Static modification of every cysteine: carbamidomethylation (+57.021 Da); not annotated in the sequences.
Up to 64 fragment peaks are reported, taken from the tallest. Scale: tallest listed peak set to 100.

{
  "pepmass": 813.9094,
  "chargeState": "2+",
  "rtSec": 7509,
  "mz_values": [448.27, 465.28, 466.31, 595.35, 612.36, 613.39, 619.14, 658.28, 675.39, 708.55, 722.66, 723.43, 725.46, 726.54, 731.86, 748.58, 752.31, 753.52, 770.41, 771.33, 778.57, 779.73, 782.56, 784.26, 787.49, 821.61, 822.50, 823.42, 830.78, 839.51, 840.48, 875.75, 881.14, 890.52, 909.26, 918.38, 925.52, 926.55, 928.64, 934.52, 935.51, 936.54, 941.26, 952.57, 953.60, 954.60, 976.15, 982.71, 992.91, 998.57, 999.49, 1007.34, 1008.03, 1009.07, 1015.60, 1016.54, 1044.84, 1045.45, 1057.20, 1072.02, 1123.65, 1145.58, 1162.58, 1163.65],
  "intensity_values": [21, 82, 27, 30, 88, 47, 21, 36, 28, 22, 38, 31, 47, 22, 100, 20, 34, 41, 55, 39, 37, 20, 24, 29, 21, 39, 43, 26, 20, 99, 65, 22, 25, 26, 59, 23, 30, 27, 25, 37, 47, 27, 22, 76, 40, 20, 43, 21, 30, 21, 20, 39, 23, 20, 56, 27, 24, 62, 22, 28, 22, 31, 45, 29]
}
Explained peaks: 448.27 y4-17 | 465.28 y4 | 466.31 y4 M+1 | 595.35 y5-17 | 612.36 y5 | 613.39 y5 M+1 | 619.14 y11^2+ | 675.39 b7 | 725.46 y6 | 726.54 y6 M+1 | 770.41 b8-18 | 839.51 y7 | 840.48 y7 M+1 | 952.57 y8 | 953.60 y8 M+1 | 998.57 b10-17 | 1015.60 b10 | 1016.54 b10 M+1 | 1162.58 b11 | 1163.65 b11 M+1
Best hit: DSSTNGLINLFKNGF (confidence 99%)
Molecular formula: C72H111N19O24; Intensity explained: 40%; Cleavages seen: 6 of 14; Organism: Schizosaccharomyces pombe; Order taken from the database: D1-T4, N5-L7, K12-F15

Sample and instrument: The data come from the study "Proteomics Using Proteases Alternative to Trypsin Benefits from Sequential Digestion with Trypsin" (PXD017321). Sample: Schizosaccharomyces pombe OY26. Conditions of this sample: strain: oy26; material: whole cell lysate; extract: in-gel digest with AspN. Protease used: Asp-N. For these measurements the instrument was LTQ Orbitrap Elite and fragmentation was done by CID. Fragments were measured at unit resolution, so match them within 0.5 m/z.